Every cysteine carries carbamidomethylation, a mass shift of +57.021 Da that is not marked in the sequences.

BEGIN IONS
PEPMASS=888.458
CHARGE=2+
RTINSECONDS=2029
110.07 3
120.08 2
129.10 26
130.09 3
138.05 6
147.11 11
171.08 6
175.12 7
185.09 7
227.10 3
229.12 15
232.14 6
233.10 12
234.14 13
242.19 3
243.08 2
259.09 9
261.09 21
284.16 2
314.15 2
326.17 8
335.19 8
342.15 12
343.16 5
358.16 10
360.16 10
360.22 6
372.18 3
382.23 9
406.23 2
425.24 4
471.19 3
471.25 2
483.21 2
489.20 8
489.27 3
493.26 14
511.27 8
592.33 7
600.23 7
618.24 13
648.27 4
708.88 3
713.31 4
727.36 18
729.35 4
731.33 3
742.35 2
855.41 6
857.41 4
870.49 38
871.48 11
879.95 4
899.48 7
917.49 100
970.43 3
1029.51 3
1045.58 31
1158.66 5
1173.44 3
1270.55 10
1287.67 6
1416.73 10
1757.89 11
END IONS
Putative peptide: EMVEELKPEVVSATSK 99%
Theoretical neutral mass: 1774.9023 Da; Backbone bonds with an ion: 12 of 15; Species: Apis mellifera; Precursor neutral mass: 1774.901 Da; Stretches of unproven order: E1-M2, P8-V10
Fragment annotation: 129.10: y1-18; 130.09: y1-17; 147.11: y1; 227.10: int(PE); 229.12: int(VE); 233.10: a2; 234.14: y2; 242.19: int(LK); 243.08: b2-18; 259.09: int(EE); 261.09: b2; 326.17: int(PEV); 335.19: y3; 342.15: b3-18; 358.16: int(VEE); 360.16: b3; 372.18: int(EEL); 406.23: y4; 425.24: int(PEVV); 471.19: b4-18; 489.20: b4; 493.26: y5; 592.33: y6; 600.23: b5-18; 618.24: b5; 708.88: y13^2; 713.31: b6-18; 731.33: b6; 879.95: p-17^2; 899.48: y9-18; 917.49: y9; 1045.58: y10; 1158.66: y11; 1416.73: y13

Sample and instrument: Sample: Apis mellifera. The digesting enzyme was trypsin. The mass spectrometer was Q Exactive.